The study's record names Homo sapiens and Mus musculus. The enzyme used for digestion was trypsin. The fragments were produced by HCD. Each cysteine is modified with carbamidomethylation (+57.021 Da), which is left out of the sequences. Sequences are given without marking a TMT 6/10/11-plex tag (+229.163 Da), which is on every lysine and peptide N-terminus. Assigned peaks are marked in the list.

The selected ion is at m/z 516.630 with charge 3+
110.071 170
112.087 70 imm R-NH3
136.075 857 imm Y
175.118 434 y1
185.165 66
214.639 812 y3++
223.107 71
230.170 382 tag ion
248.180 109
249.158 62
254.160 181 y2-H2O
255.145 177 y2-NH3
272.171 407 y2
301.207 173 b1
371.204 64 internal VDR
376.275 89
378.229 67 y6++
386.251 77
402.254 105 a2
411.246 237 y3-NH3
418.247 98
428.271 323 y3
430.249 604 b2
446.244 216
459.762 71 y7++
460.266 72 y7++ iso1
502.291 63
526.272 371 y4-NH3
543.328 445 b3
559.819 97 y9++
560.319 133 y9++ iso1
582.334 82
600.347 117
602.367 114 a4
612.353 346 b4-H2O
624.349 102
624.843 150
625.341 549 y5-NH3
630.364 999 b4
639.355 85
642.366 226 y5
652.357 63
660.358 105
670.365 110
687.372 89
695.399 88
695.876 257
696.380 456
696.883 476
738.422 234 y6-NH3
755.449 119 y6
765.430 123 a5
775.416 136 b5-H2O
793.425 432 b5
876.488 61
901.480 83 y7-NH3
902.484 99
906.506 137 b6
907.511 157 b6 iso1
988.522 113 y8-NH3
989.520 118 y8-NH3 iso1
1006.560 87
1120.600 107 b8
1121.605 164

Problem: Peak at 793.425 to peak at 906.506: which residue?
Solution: The spacing comes out at 113.081. That corresponds to leucine or isoleucine (L/I), residue mass 113.084.

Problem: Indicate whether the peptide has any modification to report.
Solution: No modification to report.

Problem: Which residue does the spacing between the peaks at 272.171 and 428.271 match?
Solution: The gap amounts to 156.100; the matching residue is arginine (R) at residue mass 156.101.

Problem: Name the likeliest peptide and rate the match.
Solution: AELSYLVDRPR
Assignment confidence: 99%

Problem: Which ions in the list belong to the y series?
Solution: y1, y2, y3, y5, y6, y7 and y9.

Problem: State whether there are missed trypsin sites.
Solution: None.

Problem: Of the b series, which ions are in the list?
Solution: b1, b2, b3, b4, b5, b6 and b8.

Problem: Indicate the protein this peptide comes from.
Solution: Protocadherin-10 (PCDH10, Q9P2E7, Homo sapiens), residues 883 to 893 (shared; other genes: 1).